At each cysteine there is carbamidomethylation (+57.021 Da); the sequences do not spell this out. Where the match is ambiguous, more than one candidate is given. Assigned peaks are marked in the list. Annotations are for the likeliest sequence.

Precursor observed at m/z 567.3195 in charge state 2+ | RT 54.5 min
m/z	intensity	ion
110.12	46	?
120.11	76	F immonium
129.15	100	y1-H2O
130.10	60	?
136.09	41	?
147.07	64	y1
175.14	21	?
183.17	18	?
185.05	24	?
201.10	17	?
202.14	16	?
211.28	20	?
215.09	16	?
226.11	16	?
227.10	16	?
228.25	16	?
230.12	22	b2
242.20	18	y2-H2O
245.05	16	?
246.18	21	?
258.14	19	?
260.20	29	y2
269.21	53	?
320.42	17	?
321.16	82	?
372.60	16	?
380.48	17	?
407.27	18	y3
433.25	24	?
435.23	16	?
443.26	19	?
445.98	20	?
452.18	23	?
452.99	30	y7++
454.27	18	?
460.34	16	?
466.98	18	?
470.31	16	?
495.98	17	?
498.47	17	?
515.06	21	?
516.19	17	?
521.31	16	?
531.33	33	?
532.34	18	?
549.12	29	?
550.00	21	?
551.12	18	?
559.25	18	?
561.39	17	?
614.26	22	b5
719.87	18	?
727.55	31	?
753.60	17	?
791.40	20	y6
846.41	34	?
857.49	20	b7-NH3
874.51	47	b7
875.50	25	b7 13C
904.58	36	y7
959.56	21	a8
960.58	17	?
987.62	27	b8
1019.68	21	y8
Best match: NDLDRLFLK
Confidence: 99%
Other possibilities: none found
PTMs: none
Matched intensity: 35%
Bonds covered: 7 of 8
Source protein: Cytoskeleton-associated protein 4 (Ckap4, Q8BMK4)
Position in protein: 559-567
Species: Mus musculus
Order not shown by the fragments: D4-R5

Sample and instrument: Organism of origin: Mus musculus. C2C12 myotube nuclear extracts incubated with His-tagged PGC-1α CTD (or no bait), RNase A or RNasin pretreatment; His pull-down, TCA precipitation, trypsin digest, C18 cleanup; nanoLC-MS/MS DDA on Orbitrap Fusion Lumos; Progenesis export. The proteins underwent trypsin digestion. The fragment scans are low resolution (about ±0.5 m/z).